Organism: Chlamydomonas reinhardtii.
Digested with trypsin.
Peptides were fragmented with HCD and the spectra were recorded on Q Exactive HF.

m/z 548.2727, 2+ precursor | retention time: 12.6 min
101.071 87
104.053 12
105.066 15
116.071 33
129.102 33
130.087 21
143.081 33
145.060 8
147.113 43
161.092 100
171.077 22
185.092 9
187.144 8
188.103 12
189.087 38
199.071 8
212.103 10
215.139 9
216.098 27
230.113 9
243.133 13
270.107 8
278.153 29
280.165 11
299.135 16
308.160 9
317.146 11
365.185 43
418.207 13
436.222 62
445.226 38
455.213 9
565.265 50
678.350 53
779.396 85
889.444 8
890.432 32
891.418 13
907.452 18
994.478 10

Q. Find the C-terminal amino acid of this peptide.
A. K (lysine).

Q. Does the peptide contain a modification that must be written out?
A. No.

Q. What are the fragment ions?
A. 101.07 = imm. Q | 104.05 = imm. M | 129.10 = y1-H2O | 130.09 = y1-NH3 | 147.11 = y1 | 161.09 = a2 | 171.08 = b2-H2O | 187.14 = TL-CO internal | 188.10 = SQ-CO internal | 189.09 = b2 | 212.10 = QT-H2O internal | 215.14 = TL internal | 216.10 = SQ internal | 230.11 = QT internal | 243.13 = LE internal | 278.15 = y2 | 299.14 = b3-H2O | 317.15 = b3 | 365.19 = y3 | 418.21 = y4-H2O | 436.22 = y4 | 445.23 = y8-H2O^2 | 565.27 = y5 | 678.35 = y6 | 779.40 = y7 | 889.44 = y8-H2O | 890.43 = y8-NH3 | 907.45 = y8 | 994.48 = y9

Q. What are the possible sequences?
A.
* TSQTLEASMK | very high, 99%

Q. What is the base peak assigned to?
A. Peak m/z 161.092 -> a2: the first 2 residues (TS), charge 1+, minus CO.